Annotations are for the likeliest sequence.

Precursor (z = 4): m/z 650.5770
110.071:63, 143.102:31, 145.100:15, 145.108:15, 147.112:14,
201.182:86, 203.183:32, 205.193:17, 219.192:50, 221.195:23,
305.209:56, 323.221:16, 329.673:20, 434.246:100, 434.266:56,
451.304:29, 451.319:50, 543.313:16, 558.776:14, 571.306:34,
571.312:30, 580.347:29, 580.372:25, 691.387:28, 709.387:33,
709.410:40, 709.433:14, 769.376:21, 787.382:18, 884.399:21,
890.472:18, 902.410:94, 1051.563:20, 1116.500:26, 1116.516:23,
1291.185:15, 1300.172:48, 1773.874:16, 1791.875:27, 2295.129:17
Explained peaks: 451.32 (y1 +K[+304.2054]); 580.37 (y2 +E); 709.41 (y3 +E); 1051.56 (y6 +NEV); 571.31 (b2 +[+304.2054]-EH); 329.67 (b3^2+ +S); 787.38 (b4 +E); 902.41 (b5 +D); 1116.52 (b7 +VD); 1791.88 (b10 +K[+304.2054]NE); 691.39 (y3-18); 769.38 (b4-18); 884.40 (b5-18); 1773.87 (b10-18); 543.31 (a2); 110.07 (Imm-H)
Proposed sequence: [+304.2054]-EHSEDVDK[+304.2054]NEVEEK[+304.2054] [almost certain, 99%]
Modified residues: an iTRAQ 8-plex tag on the N-terminus, an iTRAQ 8-plex tag on K8 and an iTRAQ 8-plex tag on K14; Explained intensity: 39%; Bonds covered: 10 of 13; Protein: RanBD1 domain-containing protein (Ahy_A07g037366, A0A445CIJ3); Stretches of unproven order: E1-H2, V6-D7, N9-E10

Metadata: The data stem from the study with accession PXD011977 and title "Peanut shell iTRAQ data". Organism of origin: Arachis hypogaea. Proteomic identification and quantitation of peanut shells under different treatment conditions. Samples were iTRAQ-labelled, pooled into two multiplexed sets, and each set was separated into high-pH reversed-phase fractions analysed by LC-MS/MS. Sample details: run type: fraction series; material: shell; extract: high-pH reversed-phase peptide fraction; itraq channels: mixed treatment conditions. Digested with trypsin. The instrument used was TripleTOF 5600.